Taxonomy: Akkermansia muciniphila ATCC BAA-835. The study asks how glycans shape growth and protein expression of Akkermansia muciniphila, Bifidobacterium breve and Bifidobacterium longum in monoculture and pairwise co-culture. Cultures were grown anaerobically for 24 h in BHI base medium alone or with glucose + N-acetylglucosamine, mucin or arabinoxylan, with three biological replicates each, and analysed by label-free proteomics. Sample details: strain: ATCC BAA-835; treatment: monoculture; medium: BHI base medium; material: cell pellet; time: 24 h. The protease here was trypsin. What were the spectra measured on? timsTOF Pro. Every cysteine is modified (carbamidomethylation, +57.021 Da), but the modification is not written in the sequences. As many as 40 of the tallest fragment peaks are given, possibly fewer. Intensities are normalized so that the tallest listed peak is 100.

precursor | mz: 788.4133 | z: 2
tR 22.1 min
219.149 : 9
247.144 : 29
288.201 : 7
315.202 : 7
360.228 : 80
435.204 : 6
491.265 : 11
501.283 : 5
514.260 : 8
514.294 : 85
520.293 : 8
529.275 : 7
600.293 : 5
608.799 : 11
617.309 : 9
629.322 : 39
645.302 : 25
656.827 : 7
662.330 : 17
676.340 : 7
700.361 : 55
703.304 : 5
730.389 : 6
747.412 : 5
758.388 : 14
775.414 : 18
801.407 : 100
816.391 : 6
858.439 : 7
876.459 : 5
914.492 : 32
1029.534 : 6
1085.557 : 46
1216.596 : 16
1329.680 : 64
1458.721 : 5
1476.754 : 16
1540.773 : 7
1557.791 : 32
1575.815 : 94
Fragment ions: {"a2": 219.15, "b2": 247.14, "y2": 288.20, "b3": 360.23, "b4": 491.27, "y4": 514.29, "y11-NH3 2+": 600.29, "y11 2+": 608.80, "y5": 629.32, "b6-NH3": 645.30, "y12-NH3 2+": 656.83, "b6": 662.33, "y6": 700.36, "b7-NH3": 758.39, "b7": 775.41, "y7": 801.41, "b8": 876.46, "y8": 914.49, "y10": 1085.56, "y11": 1216.60, "y12": 1329.68, "y13-H2O": 1458.72, "y13": 1476.75, "p": 1575.82}
Peptide: VFLMGNLTADPELR
Reliability: very high, 99%
Molecular formula: C70H114N18O21S
Calculated monoisotopic mass: 1574.8127 Da
Error: -0.4 ppm
Intensity explained: 86%
Bonds covered: 10 of 13
Protein: Single-stranded DNA-binding protein (Amuc_1863, B2UN66)
Location: 7-20
Protein's organism: Akkermansia muciniphila
Precursor neutral mass: 1574.812 Da
Order taken from the database: G5-N6, P11-E12, L13-R14